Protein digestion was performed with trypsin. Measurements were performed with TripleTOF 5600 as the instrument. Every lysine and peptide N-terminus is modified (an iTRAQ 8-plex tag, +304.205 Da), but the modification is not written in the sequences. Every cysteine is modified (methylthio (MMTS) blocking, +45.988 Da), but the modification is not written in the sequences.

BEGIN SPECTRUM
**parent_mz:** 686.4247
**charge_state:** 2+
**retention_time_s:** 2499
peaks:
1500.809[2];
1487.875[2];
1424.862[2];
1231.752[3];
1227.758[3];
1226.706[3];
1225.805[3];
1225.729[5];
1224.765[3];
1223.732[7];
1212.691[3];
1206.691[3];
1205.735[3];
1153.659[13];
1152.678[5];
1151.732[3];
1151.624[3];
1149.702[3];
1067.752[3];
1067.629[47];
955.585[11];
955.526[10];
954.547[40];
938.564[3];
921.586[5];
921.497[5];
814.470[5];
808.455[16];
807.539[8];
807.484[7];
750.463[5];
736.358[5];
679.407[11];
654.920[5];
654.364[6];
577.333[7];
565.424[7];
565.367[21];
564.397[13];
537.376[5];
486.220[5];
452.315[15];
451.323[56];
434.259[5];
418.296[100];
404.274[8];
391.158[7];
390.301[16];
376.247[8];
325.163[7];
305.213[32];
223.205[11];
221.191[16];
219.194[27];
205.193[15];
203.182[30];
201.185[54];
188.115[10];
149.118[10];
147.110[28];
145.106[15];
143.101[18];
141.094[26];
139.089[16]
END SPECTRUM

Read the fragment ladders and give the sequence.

The precursor m/z of 686.4247 at charge 2+ translates to a neutral mass of 1370.835 Da.

Stepping through the y ions from the C-terminus, beginning from water plus a proton (19.018):
y1 451.323: +432.305 = K(+304.21)
y2 564.397: +113.074 = L/I
y? 750.463: +186.066 = a gap that could be W, or A + D, or E + G
y? 807.484: +57.021 = G
y? 954.547: +147.063 = F
The whole peptide (MH+) lies 417.30 above the last y ion, matching L/I with the terminal +304.21

b ladder (N-terminus first), start = proton (1.007):
b1 418.296: +417.289 = L/I with the terminal +304.21
b2 565.367: +147.071 = F
b? 679.407: +114.040 = possibly N, or G + G
b? 808.455: +129.048 = E
Final b -> MH+ less water: 545.38 = a gap that could be K(+304.21) + L/I

From b 679.407, y 750.463 and the neutral mass: 57.02 = G

The peptide IFGGEIK is the match, with a theoretical mass of 1370.838 Da. Telling L from I takes more than these masses.

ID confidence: secure, 99%
Fragment annotation: intact tag (305.213); a1+ (390.301); internal-FGGE (391.158); b1+ (418.296); y1+ (451.323); a2+ (537.376); y2+ (564.397); b2+ (565.367); b4+ (679.407); y4+ (750.463); y5+ (807.484); b5+ (808.455); y6+ (954.547)